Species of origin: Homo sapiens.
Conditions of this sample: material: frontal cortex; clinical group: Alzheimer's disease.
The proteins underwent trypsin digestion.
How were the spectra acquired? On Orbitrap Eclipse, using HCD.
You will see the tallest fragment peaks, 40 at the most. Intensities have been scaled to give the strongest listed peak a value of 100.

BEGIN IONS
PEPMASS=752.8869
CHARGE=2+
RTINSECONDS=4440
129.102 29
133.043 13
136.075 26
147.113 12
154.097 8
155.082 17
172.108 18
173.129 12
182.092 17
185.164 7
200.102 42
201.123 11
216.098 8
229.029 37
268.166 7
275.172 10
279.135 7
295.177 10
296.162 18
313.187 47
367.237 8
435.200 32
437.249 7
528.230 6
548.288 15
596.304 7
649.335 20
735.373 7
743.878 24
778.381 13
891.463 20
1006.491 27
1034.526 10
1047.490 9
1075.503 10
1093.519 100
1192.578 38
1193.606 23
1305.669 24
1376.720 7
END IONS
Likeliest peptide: QALVSDLETIC(+57.02)GAK (0.99)
Modified residues: carbamidomethylation on C11
Molecular formula: C63H109N17O23S
Monoisotopic mass: 1503.7603 Da
Mass error: -0.7 ppm
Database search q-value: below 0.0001
From protein: Tripartite motif-containing protein 3 (TRIM3, O75382)
Organism: Homo sapiens
Observed mass: 1503.759 Da
Residues the ladder does not order: G12-A13
Fragment ions: 129.102 = y1-18 | 133.043 = C(cam) immonium | 147.113 = y1 | 172.108 = a2 | 182.092 = b2-18 | 200.102 = b2 | 201.123 = y2-17 | 275.172 = y3 | 295.177 = b3-18 | 296.162 = b3-17 | 313.187 = b3 | 435.200 = y4 | 548.288 = y5 | 596.304 = b6-18 | 649.335 = y6 | 743.878 = prec-18^2 | 778.381 = y7 | 891.463 = y8 | 1006.491 = y9 | 1075.503 = y10-18 | 1093.519 = y10 | 1192.578 = y11 | 1305.669 = y12 | 1376.720 = y13